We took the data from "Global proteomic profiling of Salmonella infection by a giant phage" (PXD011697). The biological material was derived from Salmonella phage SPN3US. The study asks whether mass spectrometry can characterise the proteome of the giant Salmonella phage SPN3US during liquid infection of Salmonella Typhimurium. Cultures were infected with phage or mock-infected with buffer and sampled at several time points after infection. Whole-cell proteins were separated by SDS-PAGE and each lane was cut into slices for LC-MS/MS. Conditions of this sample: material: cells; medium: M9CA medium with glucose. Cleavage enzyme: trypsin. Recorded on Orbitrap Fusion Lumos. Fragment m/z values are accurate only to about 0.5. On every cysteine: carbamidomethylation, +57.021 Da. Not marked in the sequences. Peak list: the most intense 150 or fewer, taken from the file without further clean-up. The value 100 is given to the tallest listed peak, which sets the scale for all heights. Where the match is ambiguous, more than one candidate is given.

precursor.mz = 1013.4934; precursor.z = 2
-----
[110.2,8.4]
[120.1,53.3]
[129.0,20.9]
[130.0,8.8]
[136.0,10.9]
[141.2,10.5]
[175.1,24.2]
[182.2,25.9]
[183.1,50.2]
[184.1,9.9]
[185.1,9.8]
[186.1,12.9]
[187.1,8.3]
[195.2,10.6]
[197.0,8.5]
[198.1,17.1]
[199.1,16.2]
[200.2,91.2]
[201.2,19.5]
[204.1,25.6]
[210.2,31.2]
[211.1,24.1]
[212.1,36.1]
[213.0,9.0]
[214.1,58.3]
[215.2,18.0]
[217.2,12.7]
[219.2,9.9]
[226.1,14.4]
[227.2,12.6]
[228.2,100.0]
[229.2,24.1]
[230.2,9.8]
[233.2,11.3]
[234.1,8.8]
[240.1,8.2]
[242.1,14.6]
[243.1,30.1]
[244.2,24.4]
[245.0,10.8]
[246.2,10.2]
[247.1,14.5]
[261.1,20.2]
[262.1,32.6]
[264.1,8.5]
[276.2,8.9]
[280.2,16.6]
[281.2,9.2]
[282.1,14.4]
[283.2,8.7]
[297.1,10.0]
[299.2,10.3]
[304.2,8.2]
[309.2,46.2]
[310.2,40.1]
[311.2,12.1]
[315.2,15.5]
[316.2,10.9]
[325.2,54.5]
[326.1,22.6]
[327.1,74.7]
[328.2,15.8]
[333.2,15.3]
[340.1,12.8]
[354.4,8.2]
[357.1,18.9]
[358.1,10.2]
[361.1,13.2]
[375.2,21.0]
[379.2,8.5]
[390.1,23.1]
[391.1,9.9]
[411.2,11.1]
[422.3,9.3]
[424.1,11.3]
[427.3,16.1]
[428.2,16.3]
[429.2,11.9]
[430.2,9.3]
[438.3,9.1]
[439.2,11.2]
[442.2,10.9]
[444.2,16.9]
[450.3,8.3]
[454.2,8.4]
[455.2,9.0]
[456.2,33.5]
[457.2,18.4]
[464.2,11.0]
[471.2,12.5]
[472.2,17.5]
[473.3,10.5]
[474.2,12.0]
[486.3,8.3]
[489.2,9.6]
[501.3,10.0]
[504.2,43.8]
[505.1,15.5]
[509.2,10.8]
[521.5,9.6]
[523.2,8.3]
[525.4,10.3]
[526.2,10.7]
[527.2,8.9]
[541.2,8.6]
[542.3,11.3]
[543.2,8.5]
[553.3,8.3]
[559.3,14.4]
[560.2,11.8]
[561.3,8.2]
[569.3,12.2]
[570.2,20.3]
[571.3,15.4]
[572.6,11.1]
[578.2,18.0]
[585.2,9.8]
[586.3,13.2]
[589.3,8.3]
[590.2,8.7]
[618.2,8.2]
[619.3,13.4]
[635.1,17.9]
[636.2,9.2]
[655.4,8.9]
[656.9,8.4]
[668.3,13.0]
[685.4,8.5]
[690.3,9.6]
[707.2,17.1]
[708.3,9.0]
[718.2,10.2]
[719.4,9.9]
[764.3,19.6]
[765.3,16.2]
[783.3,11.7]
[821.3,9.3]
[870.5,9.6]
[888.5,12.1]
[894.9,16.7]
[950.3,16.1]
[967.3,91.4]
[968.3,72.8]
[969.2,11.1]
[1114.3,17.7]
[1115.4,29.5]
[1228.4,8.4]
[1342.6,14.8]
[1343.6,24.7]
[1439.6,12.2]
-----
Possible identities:
1. QVVFNPNLFPYENMEGK [99%]
Mods: none
Calculated mass: 2024.9666 Da
Precursor error: +2.8 ppm
Cleavages seen: 11 of 16
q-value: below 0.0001
Precursor neutral mass: 2024.972 Da
Order taken from the database: Q1-V2, N5-P6, N7-L8, P10-Y11, G16-K17
Assignments: 228.2 b2, 967.3 y8, 200.2 a2, 327.1 b3, 120.1 imm F, 309.2 b3-H2O, 456.2 b4-H2O, 210.2 b2-H2O, 204.1 y2, 129.0 y1-H2O, 570.2 b5-H2O, 578.2 y5, 1114.3 y9, 707.2 y6, 333.2 y3, 668.3 b6-NH3, 474.2 b4, 464.2 y4, 136.0 imm Y, 299.2 a3, 708.3 y6 isotope, 685.4 b6